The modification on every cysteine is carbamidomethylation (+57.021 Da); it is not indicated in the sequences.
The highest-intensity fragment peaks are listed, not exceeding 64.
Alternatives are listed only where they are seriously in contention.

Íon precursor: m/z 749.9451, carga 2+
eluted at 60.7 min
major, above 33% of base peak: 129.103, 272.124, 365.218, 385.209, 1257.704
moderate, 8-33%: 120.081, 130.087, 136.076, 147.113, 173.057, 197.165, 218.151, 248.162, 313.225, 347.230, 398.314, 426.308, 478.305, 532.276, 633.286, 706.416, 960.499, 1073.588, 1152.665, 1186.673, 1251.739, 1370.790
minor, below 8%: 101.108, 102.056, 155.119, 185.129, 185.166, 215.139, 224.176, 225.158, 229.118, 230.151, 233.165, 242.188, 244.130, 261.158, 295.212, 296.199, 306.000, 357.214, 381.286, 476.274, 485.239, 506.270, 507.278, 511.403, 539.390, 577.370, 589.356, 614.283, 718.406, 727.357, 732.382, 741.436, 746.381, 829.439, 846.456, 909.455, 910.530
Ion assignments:
147.11	y(1)
248.16	y(2)
347.23	y(3)
476.27	y(4)
589.36	y(5)
718.41	y(6)
846.46	y(7)
960.50	y(8)
1073.59	y(9)
1186.67	y(10)
1257.70	y(11)
1370.79	y(12)
242.19	b(2)
313.23	b(3)
426.31	b(4)
539.39	b(5)
910.53	b(8)
1152.67	b(10)
1251.74	b(11)
129.10	y(1)-H2O
130.09	y(1)-NH3
230.15	y(2)-H2O
829.44	y(7)-NH3
224.18	b(2)-H2O
225.16	b(2)-NH3
295.21	b(3)-H2O
296.20	b(3)-NH3
101.11	a(1)
398.31	a(4)
741.44	parent-NH3++
485.24	int LNQE
102.06	immonium E
First choice: KLAILNQELEVTK, probability 99%
Modifications: none | Elemental formula: C67H119N17O21 | Calculated monoisotopic mass: 1497.8766 Da | Bonds covered: 12 of 12 | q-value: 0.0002 | From protein: Nuclease SbcCD subunit C (sbcC, Q18AP3) | Neutral mass: 1497.876 Da | Order taken from the database: none

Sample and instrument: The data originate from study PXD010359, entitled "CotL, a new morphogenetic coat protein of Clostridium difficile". Sample from Clostridioides difficile 630. Experimental condition: strain: 630; material: spores; extract: total spore proteins, urea 8 M. Protease for the digest: trypsin. Data were collected with HCD fragmentation on Q Exactive HF.